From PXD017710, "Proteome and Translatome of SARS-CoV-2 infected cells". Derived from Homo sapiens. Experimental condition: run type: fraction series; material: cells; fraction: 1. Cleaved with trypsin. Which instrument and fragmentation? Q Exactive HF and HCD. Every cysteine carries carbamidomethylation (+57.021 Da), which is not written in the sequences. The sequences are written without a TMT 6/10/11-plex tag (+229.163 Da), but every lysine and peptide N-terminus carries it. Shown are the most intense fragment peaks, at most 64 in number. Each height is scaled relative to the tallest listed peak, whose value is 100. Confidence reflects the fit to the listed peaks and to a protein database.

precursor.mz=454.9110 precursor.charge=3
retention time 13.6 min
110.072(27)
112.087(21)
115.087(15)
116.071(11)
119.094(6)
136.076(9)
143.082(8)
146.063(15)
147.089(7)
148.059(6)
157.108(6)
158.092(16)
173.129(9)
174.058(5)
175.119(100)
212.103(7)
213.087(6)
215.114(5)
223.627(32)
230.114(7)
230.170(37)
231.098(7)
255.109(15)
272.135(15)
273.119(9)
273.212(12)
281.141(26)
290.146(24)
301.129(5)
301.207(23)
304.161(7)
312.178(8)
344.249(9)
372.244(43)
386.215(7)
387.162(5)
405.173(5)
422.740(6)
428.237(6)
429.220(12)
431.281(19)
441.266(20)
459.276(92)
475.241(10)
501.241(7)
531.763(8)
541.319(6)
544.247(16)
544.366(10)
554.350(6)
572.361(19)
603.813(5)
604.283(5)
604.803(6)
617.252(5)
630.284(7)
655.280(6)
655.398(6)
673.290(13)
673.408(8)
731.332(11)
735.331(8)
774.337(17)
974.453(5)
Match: AASLTEDRDR - 99%
Modified residues: only the fixed ones | Formula: C52[13C]4H96N17[15N]O21 | Theoretical neutral mass: 1361.7102 Da | Precursor error: +0.7 ppm | Intensity explained: 72% | From protein: Eukaryotic translation initiation factor 4 gamma 1 (EIF4G1, Q04637) | Protein positions: 1207-1216 | Observed mass: 1361.711 Da
Peak labels: {"y1": 175.119, "b3": 459.276, "b2": 372.244, "cleaved tag": 230.170, "y3^2+": 223.627, "y4^2+": 281.141, "y2": 290.146, "b1": 301.207, "imm(R-NH3)": 112.087, "b3-H2O": 441.266, "b4": 572.361, "a3": 431.281, "y6-NH3": 774.337, "y1-NH3": 158.092, "y4-NH3": 544.247, "y2-H2O": 272.135, "y5-NH3": 673.290, "y3-NH3": 429.220, "a1": 273.212, "a4": 544.366, "a2": 344.249, "y2-NH3": 273.119, "b5": 673.408, "y9^2+": 531.763, "int TE": 231.098, "b4-H2O": 554.350, "b5-H2O": 655.398, "y3-H2O": 428.237, "int TE-H2O": 213.087, "y1-H2O": 157.108, "y3-NH3^2+": 215.114, "y8-NH3": 974.453, "int DRD": 387.162}